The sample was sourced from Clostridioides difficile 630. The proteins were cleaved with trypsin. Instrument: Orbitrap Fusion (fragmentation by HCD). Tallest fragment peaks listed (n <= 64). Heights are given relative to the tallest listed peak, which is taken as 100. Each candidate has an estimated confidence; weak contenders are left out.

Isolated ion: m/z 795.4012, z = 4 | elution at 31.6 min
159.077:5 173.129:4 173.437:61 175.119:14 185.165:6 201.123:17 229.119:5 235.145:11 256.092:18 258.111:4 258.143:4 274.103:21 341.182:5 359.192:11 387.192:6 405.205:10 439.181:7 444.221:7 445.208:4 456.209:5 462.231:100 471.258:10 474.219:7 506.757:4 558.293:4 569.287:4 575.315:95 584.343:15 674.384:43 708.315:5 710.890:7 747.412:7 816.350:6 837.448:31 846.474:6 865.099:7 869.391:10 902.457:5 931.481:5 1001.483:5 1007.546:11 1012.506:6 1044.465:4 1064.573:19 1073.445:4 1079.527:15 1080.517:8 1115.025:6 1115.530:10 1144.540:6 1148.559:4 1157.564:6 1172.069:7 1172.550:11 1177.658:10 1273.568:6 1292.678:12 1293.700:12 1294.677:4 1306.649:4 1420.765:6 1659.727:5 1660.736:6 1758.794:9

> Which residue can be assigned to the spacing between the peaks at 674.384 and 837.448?
Observed 163.064, residue mass 163.063, matched to tyrosine (Y).

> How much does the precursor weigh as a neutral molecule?
It is 3177.576 Da, since (m/z − 1.00728) × 4 gives that value.

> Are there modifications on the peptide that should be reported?
No modifications to list.

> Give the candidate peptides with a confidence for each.
GTDISLGAGDKEEEQEVKDLGGLYVIGTER
Reliability: 99%
Alternative assignments: none

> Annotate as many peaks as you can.
175.12 y1+ | 405.21 y3+ | 462.23 y4+ | 575.32 y5+ | 674.38 y6+ | 837.45 y7+ | 1007.55 y9+ | 1064.57 y10+ | 1177.66 y11+ | 1292.68 y12+ | 1420.77 y13+ | 710.89 y13++ | 902.46 y25+++ | 931.48 y26+++ | 159.08 b2+ | 274.10 b3+ | 387.19 b4+ | 474.22 b5+ | 1144.54 b12+ | 1273.57 b13+ | 1659.73 b16+ | 1758.79 b17+ | 1001.48 b19++ | 1115.03 b22++ | 444.22 y4-H2O+ | 445.21 y4-NH3+ | 558.29 y5-NH3+ | 256.09 b3-H2O+ | 456.21 b5-H2O+ | 569.29 b6-H2O+ | 869.39 b10-H2O+ | 359.19 a4+ | 173.13 int IS-CO | 201.12 int IS | 229.12 int DI | 258.11 int EQ | 258.14 int KE | 1115.53 b22++ 13C | 1660.74 b16+ 13C

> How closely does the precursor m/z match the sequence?
The calculated m/z equals 795.3992; accordingly, the error equals +2.5 ppm.

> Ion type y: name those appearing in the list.
y1, y3, y4, y5, y6, y7, y9, y10, y11, y12, y13, y25 and y26.